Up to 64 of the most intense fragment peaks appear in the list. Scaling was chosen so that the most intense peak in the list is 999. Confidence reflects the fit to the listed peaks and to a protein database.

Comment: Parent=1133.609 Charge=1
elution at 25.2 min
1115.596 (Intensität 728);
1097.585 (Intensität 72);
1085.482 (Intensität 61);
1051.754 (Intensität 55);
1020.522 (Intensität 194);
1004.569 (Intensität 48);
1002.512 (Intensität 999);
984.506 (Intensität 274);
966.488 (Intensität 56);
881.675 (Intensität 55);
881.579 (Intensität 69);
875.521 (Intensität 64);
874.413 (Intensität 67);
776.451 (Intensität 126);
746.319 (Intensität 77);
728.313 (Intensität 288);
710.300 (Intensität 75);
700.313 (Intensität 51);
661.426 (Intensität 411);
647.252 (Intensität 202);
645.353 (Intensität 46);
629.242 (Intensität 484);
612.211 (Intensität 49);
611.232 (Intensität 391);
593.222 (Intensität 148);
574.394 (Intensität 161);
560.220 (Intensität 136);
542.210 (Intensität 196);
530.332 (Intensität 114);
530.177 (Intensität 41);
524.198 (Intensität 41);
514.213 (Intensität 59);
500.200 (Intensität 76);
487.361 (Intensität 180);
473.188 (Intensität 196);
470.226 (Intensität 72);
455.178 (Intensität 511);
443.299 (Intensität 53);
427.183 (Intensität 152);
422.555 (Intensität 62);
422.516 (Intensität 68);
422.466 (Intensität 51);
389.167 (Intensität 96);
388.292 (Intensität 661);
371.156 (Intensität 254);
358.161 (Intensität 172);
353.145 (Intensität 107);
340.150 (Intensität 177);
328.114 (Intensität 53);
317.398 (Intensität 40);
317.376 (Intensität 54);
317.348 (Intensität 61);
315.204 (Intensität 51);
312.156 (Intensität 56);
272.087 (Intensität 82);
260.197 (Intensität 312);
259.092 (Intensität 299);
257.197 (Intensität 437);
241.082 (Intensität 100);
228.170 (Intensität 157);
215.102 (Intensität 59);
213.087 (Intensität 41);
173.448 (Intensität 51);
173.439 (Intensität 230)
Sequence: EEVDSSVKKI (prob. 0.99)
Share of listed intensity explained: 64%
Bonds covered: 9 of 9
Protein's organism: Homo sapiens
Order not shown by the fragments: none
Annotated peaks:
1115.596 (Intensität 728) parent-18;
1097.585 (Intensität 72) none;
1085.482 (Intensität 61) none;
1051.754 (Intensität 55) none;
1020.522 (Intensität 194) none;
1004.569 (Intensität 48) y9;
1002.512 (Intensität 999) b9;
984.506 (Intensität 274) b9-18;
966.488 (Intensität 56) none;
881.675 (Intensität 55) none;
881.579 (Intensität 69) none;
875.521 (Intensität 64) y8;
874.413 (Intensität 67) b8;
776.451 (Intensität 126) y7;
746.319 (Intensität 77) b7;
728.313 (Intensität 288) b7-18;
710.300 (Intensität 75) none;
700.313 (Intensität 51) none;
661.426 (Intensität 411) y6;
647.252 (Intensität 202) b6;
645.353 (Intensität 46) none;
629.242 (Intensität 484) b6-18;
612.211 (Intensität 49) none;
611.232 (Intensität 391) none;
593.222 (Intensität 148) none;
574.394 (Intensität 161) y5;
560.220 (Intensität 136) b5;
542.210 (Intensität 196) b5-18;
530.332 (Intensität 114) none;
530.177 (Intensität 41) none;
524.198 (Intensität 41) none;
514.213 (Intensität 59) none;
500.200 (Intensität 76) none;
487.361 (Intensität 180) y4;
473.188 (Intensität 196) b4;
470.226 (Intensität 72) none;
455.178 (Intensität 511) none;
443.299 (Intensität 53) internal-SVKK;
427.183 (Intensität 152) none;
422.555 (Intensität 62) none;
422.516 (Intensität 68) none;
422.466 (Intensität 51) none;
389.167 (Intensität 96) internal-VDSS;
388.292 (Intensität 661) y3;
371.156 (Intensität 254) none;
358.161 (Intensität 172) b3;
353.145 (Intensität 107) none;
340.150 (Intensität 177) none;
328.114 (Intensität 53) none;
317.398 (Intensität 40) none;
317.376 (Intensität 54) none;
317.348 (Intensität 61) none;
315.204 (Intensität 51) internal-SVK;
312.156 (Intensität 56) none;
272.087 (Intensität 82) none;
260.197 (Intensität 312) y2;
259.092 (Intensität 299) b2;
257.197 (Intensität 437) internal-KK;
241.082 (Intensität 100) none;
228.170 (Intensität 157) internal-VK;
215.102 (Intensität 59) internal-VD;
213.087 (Intensität 41) none;
173.448 (Intensität 51) none;
173.439 (Intensität 230) none

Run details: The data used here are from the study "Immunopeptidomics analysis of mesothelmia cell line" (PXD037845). Origin (species): Homo sapiens. These peptides were analyzed without prior protease digestion. The mass spectrometer was Orbitrap Fusion.